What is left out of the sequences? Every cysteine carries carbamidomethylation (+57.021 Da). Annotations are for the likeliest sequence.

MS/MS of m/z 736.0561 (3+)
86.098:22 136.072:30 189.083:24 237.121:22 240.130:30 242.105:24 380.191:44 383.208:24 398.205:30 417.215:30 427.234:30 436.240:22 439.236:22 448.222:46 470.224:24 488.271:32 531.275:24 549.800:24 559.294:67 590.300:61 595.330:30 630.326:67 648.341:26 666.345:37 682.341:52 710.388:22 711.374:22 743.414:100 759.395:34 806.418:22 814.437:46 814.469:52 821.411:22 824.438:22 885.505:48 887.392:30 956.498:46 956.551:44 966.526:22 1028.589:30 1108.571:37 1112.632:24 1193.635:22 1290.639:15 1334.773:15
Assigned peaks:
y5 417.215
y7 +AA 559.294
y8 +A 630.326
y9 +L 743.414
y10 +A 814.469
y11 +A 885.505
y14++ +AAA 549.800
b5 398.205
b9 682.341
b11 +AA 824.438
b15 1108.571
b5-H2O 380.191
b11-H2O 806.418
imm L/I 86.098
Likeliest peptide: ASAPAAAAAAAAAAAAAAAALAAAAGGGR
Reliability: strong, 90%
Other contenders: nothing close
Monoisotopic mass: 2205.1614 Da | Error: -6.8 ppm | Intensity explained: 41% | Organism: Homo sapiens | Observed mass: 2205.146 Da

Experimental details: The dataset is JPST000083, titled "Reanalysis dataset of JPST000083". The material is from Homo sapiens. Sample details: strain: 414C2 induced pluripotent stem cell line; material: cells. The sample was digested using trypsin. The instrument used was TripleTOF 5600.